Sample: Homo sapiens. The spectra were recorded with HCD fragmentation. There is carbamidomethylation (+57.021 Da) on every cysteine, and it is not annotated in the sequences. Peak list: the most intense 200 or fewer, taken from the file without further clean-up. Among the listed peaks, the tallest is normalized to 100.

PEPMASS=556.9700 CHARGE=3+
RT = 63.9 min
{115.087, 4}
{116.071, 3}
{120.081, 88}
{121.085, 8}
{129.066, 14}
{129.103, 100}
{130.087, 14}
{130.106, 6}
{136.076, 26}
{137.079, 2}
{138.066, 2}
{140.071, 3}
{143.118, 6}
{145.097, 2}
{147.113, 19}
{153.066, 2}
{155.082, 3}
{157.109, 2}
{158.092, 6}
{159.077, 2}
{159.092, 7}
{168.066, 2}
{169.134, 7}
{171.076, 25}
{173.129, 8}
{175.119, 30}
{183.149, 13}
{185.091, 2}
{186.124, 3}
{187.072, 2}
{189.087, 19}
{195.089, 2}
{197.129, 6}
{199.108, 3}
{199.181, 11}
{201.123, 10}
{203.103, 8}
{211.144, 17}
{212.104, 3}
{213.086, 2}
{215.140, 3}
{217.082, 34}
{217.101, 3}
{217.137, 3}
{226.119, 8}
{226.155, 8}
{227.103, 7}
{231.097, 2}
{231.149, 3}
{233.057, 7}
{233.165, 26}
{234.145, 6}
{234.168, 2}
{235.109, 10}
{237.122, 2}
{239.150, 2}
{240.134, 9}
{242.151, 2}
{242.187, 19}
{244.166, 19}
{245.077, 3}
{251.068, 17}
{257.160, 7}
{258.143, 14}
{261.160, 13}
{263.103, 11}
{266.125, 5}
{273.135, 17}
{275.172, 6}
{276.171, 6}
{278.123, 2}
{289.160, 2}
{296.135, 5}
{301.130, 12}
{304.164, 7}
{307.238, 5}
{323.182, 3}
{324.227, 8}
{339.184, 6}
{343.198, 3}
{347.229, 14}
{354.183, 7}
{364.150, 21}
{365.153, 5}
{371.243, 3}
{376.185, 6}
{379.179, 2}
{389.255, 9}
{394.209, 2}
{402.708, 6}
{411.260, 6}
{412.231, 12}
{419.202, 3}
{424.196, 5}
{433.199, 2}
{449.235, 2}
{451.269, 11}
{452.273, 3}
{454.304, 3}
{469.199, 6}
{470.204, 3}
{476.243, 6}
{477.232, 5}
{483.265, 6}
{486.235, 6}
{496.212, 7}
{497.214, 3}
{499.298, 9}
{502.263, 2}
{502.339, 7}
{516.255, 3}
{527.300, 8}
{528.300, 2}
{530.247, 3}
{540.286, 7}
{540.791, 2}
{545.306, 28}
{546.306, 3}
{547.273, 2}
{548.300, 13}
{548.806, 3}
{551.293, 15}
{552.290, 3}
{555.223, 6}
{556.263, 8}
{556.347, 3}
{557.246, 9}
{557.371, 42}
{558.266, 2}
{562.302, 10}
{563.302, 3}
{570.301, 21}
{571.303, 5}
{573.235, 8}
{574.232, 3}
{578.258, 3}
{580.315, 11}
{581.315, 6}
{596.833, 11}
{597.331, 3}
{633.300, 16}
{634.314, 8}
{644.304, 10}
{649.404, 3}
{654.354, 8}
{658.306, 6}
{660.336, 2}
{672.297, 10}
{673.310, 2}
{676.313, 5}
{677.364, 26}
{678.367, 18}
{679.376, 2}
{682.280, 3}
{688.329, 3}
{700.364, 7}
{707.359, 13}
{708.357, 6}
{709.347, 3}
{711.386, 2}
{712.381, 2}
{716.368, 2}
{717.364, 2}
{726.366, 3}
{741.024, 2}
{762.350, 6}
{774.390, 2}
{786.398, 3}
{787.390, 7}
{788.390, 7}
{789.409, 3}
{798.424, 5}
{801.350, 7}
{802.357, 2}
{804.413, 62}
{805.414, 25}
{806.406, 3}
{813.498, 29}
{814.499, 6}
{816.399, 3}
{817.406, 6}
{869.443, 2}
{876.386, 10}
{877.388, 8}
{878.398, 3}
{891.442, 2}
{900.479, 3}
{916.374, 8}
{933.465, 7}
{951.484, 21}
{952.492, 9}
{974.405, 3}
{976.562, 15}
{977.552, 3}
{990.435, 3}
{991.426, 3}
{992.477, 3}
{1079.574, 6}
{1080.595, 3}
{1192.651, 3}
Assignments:
147.113: y(1) +K
275.172: y(2) +Q
412.231: y(3) +H
483.265: y(4) +A
570.301: y(5) +S
707.359: y(6) +H
354.183: y(6)²⁺
804.413: y(7) +P
402.708: y(7)²⁺
951.484: y(8) +F
476.243: y(8)²⁺
1079.574: y(9) +K
540.286: y(9)²⁺
1192.651: y(10) +L
596.833: y(10)²⁺
217.082: b(2) +TD
364.150: b(3) +F
477.232: b(4) +I
129.103: y(1)-H2O
130.087: y(1)-NH3
257.160: y(2)-H2O
258.143: y(2)-NH3
786.398: y(7)-H2O
787.390: y(7)-NH3
933.465: y(8)-H2O
189.087: a(2)
551.293: parent-NH3³⁺
278.123: int(HSA-H2O)
296.135: int(HSA)
376.185: int(DFI)
389.255: int(LKF)
424.196: int(SAHQ)
502.339: int(FILK)
530.247: int(PHSAH)
658.306: int(PHSAHQ)
120.081: Imm-F
121.085: Imm-F isotope
130.106: y(1)-H2O isotope
365.153: b(3) isotope
540.791: y(9)²⁺ isotope
571.303: y(5) isotope
597.331: y(10)²⁺ isotope
708.357: y(6) isotope
805.414: y(7) isotope
952.492: y(8) isotope
Best candidate: TDFILKFPHSAHQK
Reliability: 99%
Alternative assignments: none
Modifications: none
Mass error: +5.9 ppm
Bonds covered: 12 of 13
Protein: Large ribosomal subunit protein eL14 (RPL14, P50914)
Organism: Homo sapiens
Residues the ladder does not order: T1-D2